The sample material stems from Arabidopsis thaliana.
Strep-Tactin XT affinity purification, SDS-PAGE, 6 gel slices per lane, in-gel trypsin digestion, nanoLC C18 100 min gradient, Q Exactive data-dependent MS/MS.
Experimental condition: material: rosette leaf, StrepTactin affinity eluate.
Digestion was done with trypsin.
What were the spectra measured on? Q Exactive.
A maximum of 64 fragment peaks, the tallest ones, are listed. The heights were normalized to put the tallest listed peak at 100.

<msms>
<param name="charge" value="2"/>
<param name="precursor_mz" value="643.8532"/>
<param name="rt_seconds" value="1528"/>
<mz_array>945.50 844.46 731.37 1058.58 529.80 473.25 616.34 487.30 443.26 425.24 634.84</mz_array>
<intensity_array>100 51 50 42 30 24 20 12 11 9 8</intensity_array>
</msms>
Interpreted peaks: y4 (487.30) | y5 (616.34) | y6 (731.37) | y7 (844.46) | y8 (945.50) | y8++ (473.25) | y9 (1058.58) | y9++ (529.80) | b4 (443.26) | b4-H2O (425.24) | parent-H2O++ (634.84)
Suggested sequence: DLLTLDEKSPR - confident
Modified residues: none | Elemental formula: C55H95N15O20 | Theoretical neutral mass: 1285.6878 Da | Explained intensity: 100% | Backbone bonds with an ion: 6 of 10 | Residues the ladder does not order: D1-L2, K8-R11